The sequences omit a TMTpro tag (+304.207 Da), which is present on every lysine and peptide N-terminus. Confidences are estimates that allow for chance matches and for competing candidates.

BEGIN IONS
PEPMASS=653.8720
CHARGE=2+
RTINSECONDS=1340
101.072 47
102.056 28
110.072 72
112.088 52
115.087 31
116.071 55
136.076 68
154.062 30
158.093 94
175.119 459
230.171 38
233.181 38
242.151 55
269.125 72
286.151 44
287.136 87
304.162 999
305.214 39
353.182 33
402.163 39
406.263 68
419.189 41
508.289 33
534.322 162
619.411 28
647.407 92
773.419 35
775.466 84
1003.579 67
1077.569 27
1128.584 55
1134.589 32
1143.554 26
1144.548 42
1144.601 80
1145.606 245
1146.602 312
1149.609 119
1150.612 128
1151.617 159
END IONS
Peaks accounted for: imm(Q) 101.072, imm(E) 102.056, imm(R-NH3) 112.088, y1-NH3 158.093, y1 175.119, int(QL) 242.151, y2-H2O 286.151, y2-NH3 287.136, y2 304.162, cleaved tag 305.214, y3-NH3 402.163, b1 406.263, y3 419.189, b2 534.322, a3 619.411, b3 647.407, y6 773.419, b4 775.466, b6 1003.579
Match: TQLQLDER
Chance of being right: 99%
Share of listed intensity explained: 60%; Bonds covered: 7 of 7; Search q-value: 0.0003; Organism: Mus musculus; Measured neutral mass: 1305.729 Da

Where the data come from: Sample species: Mus musculus. The study examines how protein solubility changes in mouse liver with age, profiling soluble and insoluble (insolubilome) protein fractions. Liver tissue fractions from mice of different ages were TMT 18-plex labelled, pooled and fractionated, so each run holds all conditions. Peptides were generated by digestion with trypsin. Instrument = Orbitrap Exploris 480; fragmentation = HCD.